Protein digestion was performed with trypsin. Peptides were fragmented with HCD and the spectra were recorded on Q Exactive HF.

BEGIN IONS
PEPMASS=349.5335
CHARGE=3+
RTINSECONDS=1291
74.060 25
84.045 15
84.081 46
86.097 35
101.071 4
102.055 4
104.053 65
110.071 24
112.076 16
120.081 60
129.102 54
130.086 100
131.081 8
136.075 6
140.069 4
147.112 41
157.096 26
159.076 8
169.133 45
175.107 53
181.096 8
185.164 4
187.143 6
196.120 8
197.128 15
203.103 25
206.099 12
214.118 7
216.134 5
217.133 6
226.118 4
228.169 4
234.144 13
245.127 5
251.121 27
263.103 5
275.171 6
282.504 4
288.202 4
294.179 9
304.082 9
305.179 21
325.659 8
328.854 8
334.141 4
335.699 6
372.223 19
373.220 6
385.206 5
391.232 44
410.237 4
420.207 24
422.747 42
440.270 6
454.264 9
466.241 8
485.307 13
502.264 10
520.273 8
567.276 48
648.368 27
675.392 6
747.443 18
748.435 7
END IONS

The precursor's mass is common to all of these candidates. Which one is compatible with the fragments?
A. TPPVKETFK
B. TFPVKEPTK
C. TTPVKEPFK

C. A count of matched b and y ions gives 3 for A, 2 for B and 10 for C.

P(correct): 0.99
Ion assignments: 74.06 [y(1)++], 84.05 [immonium E-H2O], 84.08 [immonium K-NH3], 102.06 [immonium E], 120.08 [immonium F], 129.10 [y(1)-H2O], 130.09 [y(1)-NH3], 147.11 [y(1)], 169.13 [internal PV-CO], 175.11 [a(2)], 196.12 [y(3)++], 197.13 [internal PV], 203.10 [b(2)], 217.13 [internal PF-CO], 228.17 [internal VK], 245.13 [internal PF], 294.18 [y(2)], 373.22 [y(3)-H2O], 391.23 [y(3)], 422.75 [y(7)++], 454.26 [internal PVKE], 502.26 [y(4)-H2O], 520.27 [y(4)], 648.37 [y(5)], 747.44 [y(6)]